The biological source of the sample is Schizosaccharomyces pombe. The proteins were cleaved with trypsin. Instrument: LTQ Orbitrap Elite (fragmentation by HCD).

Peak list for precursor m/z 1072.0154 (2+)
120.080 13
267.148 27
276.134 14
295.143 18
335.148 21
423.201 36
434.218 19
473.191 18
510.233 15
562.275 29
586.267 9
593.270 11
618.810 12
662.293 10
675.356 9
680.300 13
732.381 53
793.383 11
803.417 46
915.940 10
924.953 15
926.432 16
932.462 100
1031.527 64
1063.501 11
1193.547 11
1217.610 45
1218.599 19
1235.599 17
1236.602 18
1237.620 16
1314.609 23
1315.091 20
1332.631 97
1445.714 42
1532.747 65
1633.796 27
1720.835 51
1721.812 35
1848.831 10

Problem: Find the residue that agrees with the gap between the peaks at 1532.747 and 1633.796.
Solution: The gap is 101.049, which matches threonine (T), residue mass 101.048.

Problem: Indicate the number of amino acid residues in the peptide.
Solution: Number of residues: 18.

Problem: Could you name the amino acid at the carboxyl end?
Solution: That is arginine (R).

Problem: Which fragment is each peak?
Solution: 120.080 is imm(F), 267.148 is a2, 276.134 is internal FQ, 295.143 is b2, 335.148 is y2, 423.201 is b3, 434.218 is y3, 510.233 is b4, 562.275 is y4, 593.270 is b5-18, 675.356 is y5, 680.300 is b6-18, 732.381 is y6, 793.383 is b7-18, 803.417 is y7, 915.940 is y16-18^2+, 924.953 is y16^2+, 926.432 is b8, 932.462 is y8, 1031.527 is y9, 1063.501 is precursor-17^2+, 1217.610 is y10, 1332.631 is y11, 1445.714 is y12, 1532.747 is y13, 1633.796 is y14, 1720.835 is y15

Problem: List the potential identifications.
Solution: {"FFQSTSIDWVEAGLQVC[+57.0215]R": 0.99}

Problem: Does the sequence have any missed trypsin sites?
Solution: None.

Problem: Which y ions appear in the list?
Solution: y2, y3, y4, y5, y6, y7, y8, y9, y10, y11, y12, y13, y14, y15 and y16.

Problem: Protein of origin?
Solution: Pre-mRNA-splicing factor spp42 (spp42, O14187), residues 504 to 521.

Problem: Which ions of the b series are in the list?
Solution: b2, b3, b4 and b8.